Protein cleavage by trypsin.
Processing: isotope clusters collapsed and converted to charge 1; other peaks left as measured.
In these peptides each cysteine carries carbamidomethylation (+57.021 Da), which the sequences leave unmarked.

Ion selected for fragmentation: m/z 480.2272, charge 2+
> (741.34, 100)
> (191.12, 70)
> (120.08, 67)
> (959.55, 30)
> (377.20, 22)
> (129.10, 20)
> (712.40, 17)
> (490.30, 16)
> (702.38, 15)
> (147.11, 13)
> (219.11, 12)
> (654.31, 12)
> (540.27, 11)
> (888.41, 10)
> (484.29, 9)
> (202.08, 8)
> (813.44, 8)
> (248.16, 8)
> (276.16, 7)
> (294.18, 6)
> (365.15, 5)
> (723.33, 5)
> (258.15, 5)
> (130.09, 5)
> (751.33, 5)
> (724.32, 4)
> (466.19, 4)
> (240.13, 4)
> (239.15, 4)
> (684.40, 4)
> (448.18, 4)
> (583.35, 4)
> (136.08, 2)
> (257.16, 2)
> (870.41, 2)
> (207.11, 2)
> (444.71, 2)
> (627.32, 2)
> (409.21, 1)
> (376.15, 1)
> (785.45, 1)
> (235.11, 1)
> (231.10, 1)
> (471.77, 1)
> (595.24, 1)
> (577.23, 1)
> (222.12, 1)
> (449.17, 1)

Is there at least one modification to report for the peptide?
No.

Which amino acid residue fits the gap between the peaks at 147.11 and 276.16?
Here the gap is 129.05, a match for glutamate (E) with its residue mass of 129.04.

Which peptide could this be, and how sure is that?
AFSNYTEK
Confidence: confident
Other possibilities: none found

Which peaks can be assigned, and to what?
{"immonium F": 120.08, "y1-H2O": 129.10, "y1-NH3": 130.09, "immonium Y": 136.08, "y1": 147.11, "a2": 191.12, "internal SN": 202.08, "internal FS-CO": 207.11, "b2": 219.11, "internal TE": 231.10, "internal FS": 235.11, "y2-H2O": 258.15, "y2": 276.16, "internal SNY": 365.15, "y3": 377.20, "y7²⁺": 444.71, "internal SNYT": 466.19, "y4": 540.27, "y5": 654.31, "y6-H2O": 723.33, "y6-NH3": 724.32, "y6": 741.34, "y7-H2O": 870.41, "y7": 888.41}

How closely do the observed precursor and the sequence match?
Referenced to the computed m/z of 480.2271, the error is +0.2 ppm.

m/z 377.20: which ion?
The ion y3 gives the peak at m/z 377.20; it corresponds to the last 3 residues (TEK), charge 1+.

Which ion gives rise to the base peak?
m/z 741.34 represents y6, namely the last 6 residues (SNYTEK), charge 1+.

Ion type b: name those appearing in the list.
b2.